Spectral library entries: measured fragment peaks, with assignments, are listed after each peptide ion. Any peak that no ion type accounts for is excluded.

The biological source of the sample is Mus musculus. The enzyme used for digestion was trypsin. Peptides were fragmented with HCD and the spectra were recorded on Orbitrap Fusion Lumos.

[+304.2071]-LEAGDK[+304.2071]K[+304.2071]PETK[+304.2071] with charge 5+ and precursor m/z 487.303
102.055	9	immonium E
173.056	7	int. GD
199.108	13	int. PE-CO
227.103	13	int. PE
244.092	6	int. AGD
305.215	100	tag ion
380.731	11	y4-H2O++
389.735	16	y4++
390.304	18	a1
418.299	61	b1
433.310	5	y1-H2O
451.320	26	y1
547.342	67	b2
552.370	36	y2
605.361	6	int. GDK[+304.2071]
611.870	6	b6++
618.382	7	b3
663.401	7	y3-H2O
675.396	6	b4
681.411	16	y3
778.464	36	y4
790.425	6	b5
Reliability: firm, 99%

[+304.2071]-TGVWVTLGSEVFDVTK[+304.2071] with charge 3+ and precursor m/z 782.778
305.213	21	tag ion
451.319	61	y1
552.367	100	y2
562.352	59	b3
651.437	24	y3
748.432	70	b4
766.463	22	y4
847.496	49	b5
913.534	35	y5
930.533	32	b6-H2O
948.544	45	b6
Reliability: firm, 99%

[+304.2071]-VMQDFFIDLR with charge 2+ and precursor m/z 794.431
120.081	9	immonium F
158.093	3	y1-NH3
175.119	15	y1
201.123	2	int. ID-CO
229.118	2	int. ID
271.177	6	y2-NH3
288.203	100	y2
305.215	5	tag ion
375.133	3	int. MQD
376.288	7	a1
386.203	3	y3-NH3
403.230	4	y3
404.283	16	b1
535.324	6	b2
663.383	7	b3
778.410	20	b4
810.452	30	y6
897.483	2	a5
925.478	13	b5
1044.551	2	a6
1053.538	3	y8
1072.546	8	b6
1184.578	10	y9
1185.634	3	b7
1300.658	12	b8
Reliability: firm, 99%

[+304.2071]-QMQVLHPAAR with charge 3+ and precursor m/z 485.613
101.071	7	immonium Q
104.053	12	immonium M
110.071	53	immonium H
169.097	4	int. PA
175.119	16	y1
235.119	5	int. HP
240.135	5	int. PAA
251.151	5	int. LH
260.107	4	int. MQ
276.157	7	y5++
305.215	5	tag ion
317.194	6	y3
397.220	14	y4-NH3
405.279	4	a1
414.247	100	y4
433.274	59	b1
536.320	4	a2
551.306	39	y5
564.315	31	b2
664.389	33	y6
692.374	55	b3
763.456	20	y7
791.442	36	b4
891.519	7	y8
904.527	16	b5
1022.558	8	y9
Reliability: firm, 99%

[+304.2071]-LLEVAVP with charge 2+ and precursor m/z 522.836
102.055	3	immonium E
116.071	47	y1
215.139	5	y2
305.214	6	tag ion
390.303	4	a1
418.299	25	b1
531.383	20	b2
632.430	4	a3
660.426	100	b3
731.501	4	a4
759.494	58	b4
802.537	3	a5
830.531	61	b5
Reliability: firm, 99%